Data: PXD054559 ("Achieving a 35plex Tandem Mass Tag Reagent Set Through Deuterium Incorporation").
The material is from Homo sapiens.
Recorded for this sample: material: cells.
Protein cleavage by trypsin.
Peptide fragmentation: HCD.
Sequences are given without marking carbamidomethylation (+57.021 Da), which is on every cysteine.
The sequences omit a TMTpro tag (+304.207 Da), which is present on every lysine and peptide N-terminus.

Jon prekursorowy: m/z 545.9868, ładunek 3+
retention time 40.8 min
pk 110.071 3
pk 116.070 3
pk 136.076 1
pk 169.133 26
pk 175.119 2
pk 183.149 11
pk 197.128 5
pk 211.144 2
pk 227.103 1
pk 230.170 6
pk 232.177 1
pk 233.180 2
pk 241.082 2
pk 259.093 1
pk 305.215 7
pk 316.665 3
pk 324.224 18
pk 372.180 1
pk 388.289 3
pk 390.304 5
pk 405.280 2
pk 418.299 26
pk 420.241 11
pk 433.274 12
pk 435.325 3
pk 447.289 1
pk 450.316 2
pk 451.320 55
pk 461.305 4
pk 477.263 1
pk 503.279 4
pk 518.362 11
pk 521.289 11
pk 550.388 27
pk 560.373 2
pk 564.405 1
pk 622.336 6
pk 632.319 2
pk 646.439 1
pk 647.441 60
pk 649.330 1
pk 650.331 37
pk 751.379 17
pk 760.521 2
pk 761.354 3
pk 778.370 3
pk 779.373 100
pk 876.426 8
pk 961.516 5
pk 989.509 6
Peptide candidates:
1) DTEEPLPVK (0.99)
Modifications: only the fixed ones
Chemical formula: C61[13C]14H124N12[15N]4O23
Explained intensity: 80%
From protein: Protein SON (SON, P18583)
Protein positions: 1678-1686
Protein's organism: Homo sapiens
Neutral mass: 1634.939 Da
Stretches of unproven order: none
Identified fragments: 169.133 [internal PV-CO] | 183.149 [internal PL-CO] | 197.128 [internal PV] | 211.144 [internal PL] | 227.103 [internal EP] | 241.082 [internal EE-H2O] | 259.093 [internal EE] | 305.215 [cleaved tag] | 324.224 [y3^2] | 420.241 [b1] | 451.320 [y1] | 503.279 [b2-H2O] | 521.289 [b2] | 550.388 [y2] | 622.336 [a3] | 632.319 [b3-H2O] | 647.441 [y3] | 650.331 [b3] | 751.379 [a4] | 760.521 [y4] | 779.373 [b4] | 876.426 [b5] | 961.516 [a6] | 989.509 [b6]